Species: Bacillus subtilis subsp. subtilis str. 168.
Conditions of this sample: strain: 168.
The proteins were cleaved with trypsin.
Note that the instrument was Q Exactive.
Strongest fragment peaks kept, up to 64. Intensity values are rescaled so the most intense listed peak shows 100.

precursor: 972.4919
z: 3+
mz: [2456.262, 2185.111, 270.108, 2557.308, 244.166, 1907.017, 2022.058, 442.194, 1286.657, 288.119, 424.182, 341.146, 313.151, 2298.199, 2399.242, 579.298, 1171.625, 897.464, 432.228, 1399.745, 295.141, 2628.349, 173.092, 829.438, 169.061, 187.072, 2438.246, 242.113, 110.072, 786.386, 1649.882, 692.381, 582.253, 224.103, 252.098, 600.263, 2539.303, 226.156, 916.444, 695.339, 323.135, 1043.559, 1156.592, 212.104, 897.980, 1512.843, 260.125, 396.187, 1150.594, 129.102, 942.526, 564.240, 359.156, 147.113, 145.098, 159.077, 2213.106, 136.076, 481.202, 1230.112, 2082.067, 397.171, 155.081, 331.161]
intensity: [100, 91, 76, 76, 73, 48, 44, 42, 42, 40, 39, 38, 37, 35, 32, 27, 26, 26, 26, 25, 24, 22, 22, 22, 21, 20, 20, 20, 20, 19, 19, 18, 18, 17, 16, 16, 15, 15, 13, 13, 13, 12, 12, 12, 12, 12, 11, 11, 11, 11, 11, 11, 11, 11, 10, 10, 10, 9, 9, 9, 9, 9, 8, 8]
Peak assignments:
- imm(H), 110.072
- y1-H2O, 129.102
- imm(Y), 136.076
- internal TA-CO, 145.098
- y1, 147.113
- internal TA-H2O, 155.081
- a2, 159.077
- b2-H2O, 169.061
- internal TA, 173.092
- b2, 187.072
- y2-H2O, 226.156
- y2, 244.166
- a3, 260.125
- b3-H2O, 270.108
- b3, 288.119
- a4, 331.161
- b4-H2O, 341.146
- b4, 359.156
- y4, 432.228
- b5-H2O, 442.194
- y5, 579.298
- b7-H2O, 600.263
- y6, 692.381
- y7, 829.438
- y16++, 897.464
- y8, 942.526
- y10, 1171.625
- y11, 1286.657
- y12, 1399.745
- y14, 1649.882
- y17, 1907.017
- y18, 2022.058
- y19, 2185.111
- y20, 2298.199
- y21, 2399.242
- y22-H2O, 2438.246
- y22, 2456.262
- y23-H2O, 2539.303
- y23, 2557.308
- y24, 2628.349
Peptide call: EGTATGTLYDLGSHIIDQTLHLFGMPK
Confidence in the match: very strong
Mass error: +0.1 ppm | From protein: scyllo-inositol 2-dehydrogenase (NADP(+)) IolW (iolW, O32223) | Location: 176-202 | Neutral mass: 2914.454 Da